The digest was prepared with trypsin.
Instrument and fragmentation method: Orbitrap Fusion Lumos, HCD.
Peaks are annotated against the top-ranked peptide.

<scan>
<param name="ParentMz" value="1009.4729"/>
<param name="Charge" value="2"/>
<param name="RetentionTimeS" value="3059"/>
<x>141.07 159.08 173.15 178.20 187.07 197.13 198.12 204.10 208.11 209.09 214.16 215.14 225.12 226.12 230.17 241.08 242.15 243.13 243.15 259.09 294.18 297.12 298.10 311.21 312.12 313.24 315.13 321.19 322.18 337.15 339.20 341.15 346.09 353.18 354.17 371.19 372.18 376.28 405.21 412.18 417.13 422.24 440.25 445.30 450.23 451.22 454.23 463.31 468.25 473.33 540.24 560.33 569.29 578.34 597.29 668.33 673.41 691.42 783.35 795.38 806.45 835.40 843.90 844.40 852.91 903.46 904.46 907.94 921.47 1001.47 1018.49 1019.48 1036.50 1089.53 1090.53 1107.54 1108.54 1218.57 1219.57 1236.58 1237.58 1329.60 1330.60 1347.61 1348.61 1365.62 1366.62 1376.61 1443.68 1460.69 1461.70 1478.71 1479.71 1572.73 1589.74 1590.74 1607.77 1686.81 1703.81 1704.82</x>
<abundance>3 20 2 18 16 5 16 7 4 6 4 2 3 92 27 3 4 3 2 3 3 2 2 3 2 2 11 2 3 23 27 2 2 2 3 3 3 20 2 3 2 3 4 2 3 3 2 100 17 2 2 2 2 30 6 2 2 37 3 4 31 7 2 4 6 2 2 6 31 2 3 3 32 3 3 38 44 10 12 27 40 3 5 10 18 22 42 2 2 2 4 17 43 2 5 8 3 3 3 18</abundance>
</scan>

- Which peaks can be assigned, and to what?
  - y1 +K(tmt), 376.28
- y2 +S, 463.31
- y3 +D, 578.34
- y4 +L, 691.42
- y5 +D, 806.45
- y6 +D, 921.47
- y7 +D, 1036.50
- y8 +A, 1107.54
- y9 +E, 1236.58
- y10 +E, 1365.62
- y11 +L, 1478.71
- y13 +PQ, 1703.81
- b2 +DA, 187.07
- b3 +Q, 315.13
- b4 +P, 412.18
- b5 +Q, 540.24
- y2-H2O, 445.30
- y3-H2O, 560.33
- y4-H2O, 673.41
- y6-H2O, 903.46
- y7-H2O, 1018.49
- y8-H2O, 1089.53
- y9-H2O, 1218.57
- y10-H2O, 1347.61
- y11-H2O, 1460.69
- y12-NH3, 1589.74
- y13-NH3++, 843.90
- b3-H2O, 297.12
- b3-NH3, 298.10
- a2, 159.08
- internal QP-CO, 198.12
- internal QL-CO, 214.16
- internal LE-CO, 215.14
- internal LE-H2O, 225.12
- internal QP, 226.12
- internal EE-H2O, 241.08
- internal QL, 242.15
- internal LE, 243.13
- internal EE, 259.09
- internal PQL, 339.20
- internal DDD, 346.09
- internal QLE-H2O, 353.18
- internal LEE-H2O, 354.17
- internal QLE, 371.19
- internal LEE, 372.18
- internal ADDD, 417.13
- internal PQLE, 468.25
- internal PQLEE, 597.29
- internal PQLEEA, 668.33
- whole tag, 230.17
- y13-NH3++ iso1, 844.40
- y6-H2O iso1, 904.46
- y7-H2O iso1, 1019.48
- y8-H2O iso1, 1090.53
- y8 iso1, 1108.54
- y9-H2O iso1, 1219.57
- y9 iso1, 1237.58
- y12-NH3 iso1, 1590.74

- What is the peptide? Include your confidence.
  DAQPQLEEADDDLDSK(tmt) [confident]

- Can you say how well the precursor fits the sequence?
  Calc. m/z 1009.4736, error -0.7 ppm.